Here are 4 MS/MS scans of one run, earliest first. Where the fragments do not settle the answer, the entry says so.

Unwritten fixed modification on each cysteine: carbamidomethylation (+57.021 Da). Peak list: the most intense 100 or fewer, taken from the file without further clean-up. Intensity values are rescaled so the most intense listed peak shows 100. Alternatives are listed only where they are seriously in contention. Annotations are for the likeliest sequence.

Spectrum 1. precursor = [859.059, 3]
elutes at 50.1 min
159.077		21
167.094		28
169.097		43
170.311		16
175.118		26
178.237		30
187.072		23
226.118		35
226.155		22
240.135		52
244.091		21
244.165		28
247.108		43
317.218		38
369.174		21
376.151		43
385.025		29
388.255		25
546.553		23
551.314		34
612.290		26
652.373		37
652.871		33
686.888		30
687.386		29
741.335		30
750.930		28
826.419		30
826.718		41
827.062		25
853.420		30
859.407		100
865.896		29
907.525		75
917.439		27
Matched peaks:
907.53: y9
376.15: b3
247.11: a2
317.22: y3
652.37: y13²⁺
551.31: y5
652.87: y13²⁺ M+1
686.89: y14-H3PO4²⁺
687.39: y14-H3PO4²⁺ M+1
750.93: y15-H3PO4²⁺
388.26: y4
Match: (pyro)-QYTEDNDQKS(ph)PGNKGSLVYAGIK
Reliability: 0.90
Modified residues: cyclisation to pyroglutamate on the N-terminus and phosphorylation on S10
Cleavages seen: 6 of 22

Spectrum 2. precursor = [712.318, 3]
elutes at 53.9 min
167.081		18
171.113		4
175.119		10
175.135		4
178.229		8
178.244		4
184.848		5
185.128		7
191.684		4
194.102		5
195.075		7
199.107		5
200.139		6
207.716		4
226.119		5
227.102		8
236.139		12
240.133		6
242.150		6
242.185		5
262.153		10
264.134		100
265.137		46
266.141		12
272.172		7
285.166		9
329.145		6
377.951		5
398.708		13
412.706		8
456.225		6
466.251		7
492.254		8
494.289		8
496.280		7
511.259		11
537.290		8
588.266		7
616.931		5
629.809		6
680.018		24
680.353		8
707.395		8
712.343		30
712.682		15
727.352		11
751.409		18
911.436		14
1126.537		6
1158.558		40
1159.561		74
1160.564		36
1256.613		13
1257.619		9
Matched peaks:
751.41: y7
911.44: y8
727.35: b6-H3PO4
511.26: b4
285.17: b2
412.71: b7-H3PO4²⁺
496.28: y4
456.23: y8²⁺
1126.54: y10
242.15: y2-H2O
240.13: y4-NH3²⁺
Match: RQPEFS(ph)PSSQCPSAHVQL
Reliability: 0.85
Competing matches: none of these, 0.15
Modified residues: phosphorylation on S6
Cleavages seen: 6 of 17

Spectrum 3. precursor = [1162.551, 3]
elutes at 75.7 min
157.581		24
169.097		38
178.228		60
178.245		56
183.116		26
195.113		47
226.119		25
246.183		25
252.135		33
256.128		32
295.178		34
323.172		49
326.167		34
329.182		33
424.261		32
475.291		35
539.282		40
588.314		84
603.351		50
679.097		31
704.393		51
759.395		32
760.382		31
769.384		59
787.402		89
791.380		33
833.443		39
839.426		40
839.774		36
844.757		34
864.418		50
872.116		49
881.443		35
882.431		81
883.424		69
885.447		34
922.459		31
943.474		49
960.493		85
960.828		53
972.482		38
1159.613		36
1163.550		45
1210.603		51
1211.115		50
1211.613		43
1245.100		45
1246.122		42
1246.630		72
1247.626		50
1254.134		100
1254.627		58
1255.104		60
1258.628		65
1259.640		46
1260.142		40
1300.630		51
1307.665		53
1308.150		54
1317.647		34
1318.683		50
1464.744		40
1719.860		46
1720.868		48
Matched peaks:
960.49: y8
882.43: b9-H3PO4
1246.63: y12
883.42: b17-H3PO4²⁺
1300.63: y13-NH3
704.39: y6
1247.63: y12 M+1
603.35: y5
943.47: y8-NH3
1720.87: y17 M+1
1719.86: y17
1245.10: y24-NH3²⁺
539.28: internal PPTKD
1464.74: y14
1159.61: y11
475.29: y4
329.18: internal TQV
256.13: internal PSA
759.40: y15-H2O²⁺
246.18: y2
Match: TADSVS(ph)PLEPPTKDTFPSAFASGAAQQTQTQVK
Reliability: 0.60
Competing matches: TADS(ph)VSPLEPPTKDTFPSAFASGAAQQTQTQVK, 0.15; TADSVSPLEPPT(ph)KDTFPSAFASGAAQQTQTQVK, 0.05; TADSVSPLEPPTKDT(ph)FPSAFASGAAQQTQTQVK, 0.05; none of these, 0.15
Positional isomers that this scan does not fully resolve.

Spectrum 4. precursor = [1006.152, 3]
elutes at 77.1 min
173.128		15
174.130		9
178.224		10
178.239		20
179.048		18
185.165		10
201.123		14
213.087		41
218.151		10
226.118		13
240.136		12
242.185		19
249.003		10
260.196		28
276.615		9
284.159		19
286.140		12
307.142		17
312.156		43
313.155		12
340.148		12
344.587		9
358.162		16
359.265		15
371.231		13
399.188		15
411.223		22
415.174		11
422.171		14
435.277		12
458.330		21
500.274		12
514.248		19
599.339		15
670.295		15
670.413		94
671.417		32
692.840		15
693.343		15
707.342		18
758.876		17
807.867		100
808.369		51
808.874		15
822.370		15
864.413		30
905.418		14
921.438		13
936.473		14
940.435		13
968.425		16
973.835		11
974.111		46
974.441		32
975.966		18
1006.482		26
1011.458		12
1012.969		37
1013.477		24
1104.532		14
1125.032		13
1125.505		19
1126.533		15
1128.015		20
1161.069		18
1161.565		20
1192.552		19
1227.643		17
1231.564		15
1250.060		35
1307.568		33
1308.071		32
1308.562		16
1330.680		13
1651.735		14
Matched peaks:
670.41: y6
312.16: internal PDV
1307.57: b11-H2O
671.42: y6 M+1
260.20: y2
411.22: internal PDVV
458.33: y4
242.19: b2
358.16: internal EEV
1308.56: b11-H2O M+1
599.34: b5
359.27: y3
371.23: b3
1125.03: b21-H3PO4²⁺
500.27: b4
340.15: internal EEV-H2O
Match: IKEEVLS(ph)ESETEAHQDAAALDPDVVIK
Reliability: 0.55
Competing matches: IKEEVLSES(ph)ETEAHQDAAALDPDVVIK, 0.25; IKEEVLSESET(ph)EAHQDAAALDPDVVIK, 0.10
Positional isomers that this scan does not fully resolve.

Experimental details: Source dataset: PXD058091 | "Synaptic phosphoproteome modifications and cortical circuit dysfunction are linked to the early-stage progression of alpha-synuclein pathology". The sample was prepared from Mus musculus. Conditions of this sample: strain: C57; material: sensorimotor cortex homogenate; treatment: alpha-synuclein preformed fibrils; time: 3 months post-injection; extract: phosphopeptide enrichment (PolyMAC). The proteins had been digested by trypsin. Which instrument and fragmentation? Orbitrap Fusion Lumos and HCD.